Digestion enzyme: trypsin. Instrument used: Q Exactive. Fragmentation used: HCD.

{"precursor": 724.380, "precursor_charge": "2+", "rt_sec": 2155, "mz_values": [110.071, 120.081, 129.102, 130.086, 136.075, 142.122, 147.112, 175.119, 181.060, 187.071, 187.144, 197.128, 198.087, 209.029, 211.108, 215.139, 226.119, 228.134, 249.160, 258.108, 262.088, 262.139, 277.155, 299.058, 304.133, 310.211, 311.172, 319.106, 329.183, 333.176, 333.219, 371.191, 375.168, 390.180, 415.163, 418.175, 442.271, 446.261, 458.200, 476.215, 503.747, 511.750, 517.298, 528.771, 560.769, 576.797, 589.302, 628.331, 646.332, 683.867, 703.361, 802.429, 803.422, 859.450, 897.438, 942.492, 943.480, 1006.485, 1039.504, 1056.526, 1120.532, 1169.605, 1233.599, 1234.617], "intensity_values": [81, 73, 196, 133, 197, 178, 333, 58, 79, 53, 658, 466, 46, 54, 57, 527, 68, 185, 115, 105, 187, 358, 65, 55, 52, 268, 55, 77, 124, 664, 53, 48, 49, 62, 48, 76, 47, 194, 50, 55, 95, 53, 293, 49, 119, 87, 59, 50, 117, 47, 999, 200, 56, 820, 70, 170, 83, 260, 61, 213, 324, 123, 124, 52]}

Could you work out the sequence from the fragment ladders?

For precursor m/z 724.380 and charge 2+: neutral mass 1446.745 Da.

From a start of water plus a proton (19.018), the y ions read from the C-terminal end:
y1 147.112: +128.094 = K
y2 262.139: +115.027 = D
y3 333.176: +71.037 = A
y4 446.261: +113.085 = L/I
y5 517.298: +71.037 = A
y 703.361: +186.063 = maybe W, or A + D, or E + G; order not shown
y 802.429: +99.068 = V
y 859.450: +57.021 = G
y 1006.485: +147.035 = M(+15.99)
y 1120.532: +114.047 = N
MH+ minus the last y ion: 327.22 = a gap of unknown composition

We read the b series from the N-terminus, starting from a proton (1.007):
b2 215.139: +214.132 = maybe L/I + T; order not shown
b 589.302: +374.163 = a gap of unknown composition

Given the precursor mass, the b ion at 215.139 and the y ion at 1120.532 break bonds that are 113.09 apart: L/I

These steps get as far as [214.132]LNM[Oxidation]GV[186.063]ALADK, leaving the gaps open. I and L are not distinguished.

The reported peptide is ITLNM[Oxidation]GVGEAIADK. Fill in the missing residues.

IT accounts for the 214.132 gap (calc. 214.132).
GE accounts for the 186.063 gap (calc. 186.064).
Whole peptide: calculated 1446.739 Da, measured 1446.745.

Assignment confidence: 99%
Annotated peaks:
147.112: y1
262.139: y2
333.176: y3
446.261: y4
517.298: y5
703.361: y7
802.429: y8
859.450: y9
1006.485: y10
503.747: y10 2+
1120.532: y11
560.769: y11 2+
215.139: b2
589.302: b5
129.102: y1-H2O
130.086: y1-NH3
628.331: y6-H2O
942.492: y10-CH4SO
1056.526: y11-CH4SO
528.771: y11-CH4SO 2+
197.128: b2-H2O
310.211: b3-H2O
187.144: a2
187.071: int GE
228.134: int LN
258.108: int GEA
262.088: int NM[Oxidation]
304.133: int M[Oxidation]GV
311.172: int TLN-H2O
319.106: int NM[Oxidation]G
329.183: int TLN
371.191: int GEAI
375.168: int LNM[Oxidation]
418.175: int NM[Oxidation]GV
476.215: int TLNM[Oxidation]